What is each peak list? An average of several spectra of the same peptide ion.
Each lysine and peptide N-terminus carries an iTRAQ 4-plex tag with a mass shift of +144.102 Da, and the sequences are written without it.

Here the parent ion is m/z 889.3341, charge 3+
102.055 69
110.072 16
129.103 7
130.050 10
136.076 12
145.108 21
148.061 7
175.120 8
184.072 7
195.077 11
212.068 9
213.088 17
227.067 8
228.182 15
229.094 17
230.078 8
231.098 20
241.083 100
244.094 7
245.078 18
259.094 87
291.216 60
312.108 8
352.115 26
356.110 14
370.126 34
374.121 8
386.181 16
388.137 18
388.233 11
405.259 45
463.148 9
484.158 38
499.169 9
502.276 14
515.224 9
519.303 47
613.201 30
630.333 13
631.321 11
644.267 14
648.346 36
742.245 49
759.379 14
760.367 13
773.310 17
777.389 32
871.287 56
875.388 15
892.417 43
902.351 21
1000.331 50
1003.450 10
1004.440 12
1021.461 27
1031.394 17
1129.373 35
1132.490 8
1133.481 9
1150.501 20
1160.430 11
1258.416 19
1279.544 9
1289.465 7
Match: S(+79.97)GDEEEEEEEEEEDEENNK (confidence 0.99)
Chemical formula: C95[13C]6H153N24[15N]2O56P
Monoisotopic mass: 2664.9803 Da
Share of listed intensity explained: 88%
Bonds covered: 17 of 18
From protein: DNA/RNA-binding protein ALBA2 (ALBA2, Q8IDN4)
Order taken from the database: G2-D3
What each peak is:
ion	m/z
immonium E	102.055
tag ion	145.108
int(DE-H2O)	227.067
int(NN)	229.094
int(EE-CO)	231.098
int(EE-H2O)	241.083
int(EN)	244.094
int(DE)	245.078
int(EE)	259.094
y1	291.216
b1	312.108
int(DEE-H2O)	356.110
int(EEE-H2O)	370.126
int(DEE)	374.121
b3-H3PO4	386.181
int(EEE)	388.137
y2-NH3	388.233
y2	405.259
b3	484.158
y3-NH3	502.276
b4-H3PO4	515.224
y3	519.303
b4	613.201
y4-H2O	630.333
y4-NH3	631.321
b5-H3PO4	644.267
y4	648.346
b5	742.245
y5-H2O	759.379
y5-NH3	760.367
b6-H3PO4	773.310
y5	777.389
b6	871.287
y6-NH3	875.388
y6	892.417
b7-H3PO4	902.351
b7	1000.331
y7-H2O	1003.450
y7-NH3	1004.440
y7	1021.461
b8-H3PO4	1031.394
b8	1129.373
y8-H2O	1132.490
y8-NH3	1133.481
y8	1150.501
b9-H3PO4	1160.430
b9	1258.416
y9	1279.544

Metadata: This one is from Plasmodium falciparum. Fragmentation technique: HCD.